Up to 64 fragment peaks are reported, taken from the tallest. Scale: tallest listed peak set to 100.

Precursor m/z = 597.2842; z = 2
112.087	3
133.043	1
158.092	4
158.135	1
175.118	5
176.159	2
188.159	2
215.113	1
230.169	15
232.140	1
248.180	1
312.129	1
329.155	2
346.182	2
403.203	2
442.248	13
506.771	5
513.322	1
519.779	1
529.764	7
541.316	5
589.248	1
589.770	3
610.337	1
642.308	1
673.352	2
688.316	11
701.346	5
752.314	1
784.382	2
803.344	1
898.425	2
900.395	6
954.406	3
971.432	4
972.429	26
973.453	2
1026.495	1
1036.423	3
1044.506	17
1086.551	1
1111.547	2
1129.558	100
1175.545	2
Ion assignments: [(175.118, "y1 +R"), (232.140, "y2 +G"), (346.182, "y3 +N"), (752.314, "y6 +VC(+57.02)M(+15.99)"), (442.248, "b2 +(+229.16)-PD"), (541.316, "b3 +V"), (701.346, "b4 +C(+57.02)"), (158.092, "y1-NH3"), (215.113, "y2-NH3"), (329.155, "y3-NH3"), (589.248, "y5-CH4SO"), (688.316, "y6-CH4SO"), (803.344, "y7-CH4SO"), (784.382, "b5-CH4SO"), (898.425, "b6-CH4SO"), (513.322, "a3"), (673.352, "a4"), (112.087, "R-NH3 immonium"), (133.043, "C(cam) immonium"), (230.169, "cleaved tag")]
Best candidate: (+229.16)-PDVC(+57.02)M(+15.99)NGR - 0.90
Modifications: a TMT 6/10/11-plex tag on the N-terminus, carbamidomethylation on C4 and oxidation on M5 | Elemental formula: C44[13C]4H81N14[15N]O16S2 | Theoretical neutral mass: 1192.5532 Da | Share of listed intensity explained: 28% | Backbone bonds with an ion: 6 of 7 | Residues the ladder does not order: P1-D2

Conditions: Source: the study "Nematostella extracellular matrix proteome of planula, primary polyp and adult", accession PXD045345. Sample from Nematostella vectensis. Sample details: material: decellularized mesoglea (extracellular matrix). The digest was prepared with trypsin. Run on Q Exactive.